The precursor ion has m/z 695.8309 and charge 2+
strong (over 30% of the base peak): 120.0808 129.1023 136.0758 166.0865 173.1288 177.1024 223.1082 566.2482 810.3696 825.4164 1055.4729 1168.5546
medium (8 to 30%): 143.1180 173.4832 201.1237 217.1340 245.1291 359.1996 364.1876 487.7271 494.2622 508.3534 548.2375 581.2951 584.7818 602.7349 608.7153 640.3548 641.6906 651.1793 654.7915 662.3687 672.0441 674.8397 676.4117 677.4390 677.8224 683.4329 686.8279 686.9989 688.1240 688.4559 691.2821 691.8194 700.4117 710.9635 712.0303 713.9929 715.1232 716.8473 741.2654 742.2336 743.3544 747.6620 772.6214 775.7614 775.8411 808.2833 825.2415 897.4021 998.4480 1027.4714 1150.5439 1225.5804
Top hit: SLYSDPFSTGIGF
How sure: almost certain
Calculated mass: 1389.6452 Da; Precursor mass error: +1.4 ppm; Bonds covered: 9 of 12; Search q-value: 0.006; Neutral mass: 1389.647 Da; Order taken from the database: S1-L2, S4-D5, P6-F7
Ion assignments:
- 120.08: immonium F
- 136.08: immonium Y
- 166.09: y1
- 173.13: a2
- 201.12: b2
- 217.13: PF-CO internal
- 223.11: y2
- 245.13: PF internal
- 364.19: b3
- 494.26: y5
- 548.24: b5-H2O
- 566.25: b5
- 581.30: y6
- 686.83: prec-H2O²⁺
- 810.37: b7
- 825.42: y8
- 897.40: b8
- 998.45: b9
- 1027.47: y10
- 1055.47: b10
- 1150.54: b11-H2O
- 1168.55: b11
- 1225.58: b12

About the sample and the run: The sample derives from Homo sapiens. Sample details: run type: fraction series; strain: SK-N-MC expressing HLA-A*02:01; material: cells; health: Ewing sarcoma; treatment: interferon gamma; dose: 100 IU/mL; time: 24 h; extract: HLA class I peptides (bb7.2 immunoprecipitation); fraction: 7. The workflow contained no protease digestion step. Acquisition: HCD on Orbitrap Fusion.